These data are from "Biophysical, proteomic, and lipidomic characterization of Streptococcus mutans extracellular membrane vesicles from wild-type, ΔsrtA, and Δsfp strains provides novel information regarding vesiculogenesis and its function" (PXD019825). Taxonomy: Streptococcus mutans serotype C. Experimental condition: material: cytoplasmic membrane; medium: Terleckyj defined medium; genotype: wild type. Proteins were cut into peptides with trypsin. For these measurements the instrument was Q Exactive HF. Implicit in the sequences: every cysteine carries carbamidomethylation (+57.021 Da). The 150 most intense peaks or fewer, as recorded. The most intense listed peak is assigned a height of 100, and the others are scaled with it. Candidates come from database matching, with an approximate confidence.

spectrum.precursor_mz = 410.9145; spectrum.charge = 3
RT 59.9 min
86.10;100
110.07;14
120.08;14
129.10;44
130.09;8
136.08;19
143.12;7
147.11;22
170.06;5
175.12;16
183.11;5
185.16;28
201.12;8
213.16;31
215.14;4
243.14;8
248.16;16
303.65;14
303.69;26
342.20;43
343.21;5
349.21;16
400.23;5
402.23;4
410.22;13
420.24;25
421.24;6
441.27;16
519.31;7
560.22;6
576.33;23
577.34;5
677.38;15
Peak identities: y1 +K at 147.11 | y2 +T at 248.16 | y3 +T at 349.21 | y4 +A at 420.24 | y5 +V at 519.31 | y6 +G at 576.33 | y7 +T at 677.38 | b2 +VL at 213.16 | b3 +E at 342.20 | b4 +V at 441.27 | y1-18 at 129.10 | y1-17 at 130.09 | y4-18 at 402.23 | a2 at 185.16 | IT internal at 215.14 | LE internal at 243.14 | imm. L/I at 86.10 | b3+i at 343.21 | y6+i at 577.34
Sequences that fit:
1. VLEVITGVATTK 0.99
Monoisotopic mass: 1229.7231 Da; Intensity explained: 73%; Source protein: Asp23/Gls24 family envelope stress response protein (IGS65_009225, A0AAX1K5B7); Taxon: Streptococcus mutans; Precursor neutral mass: 1229.722 Da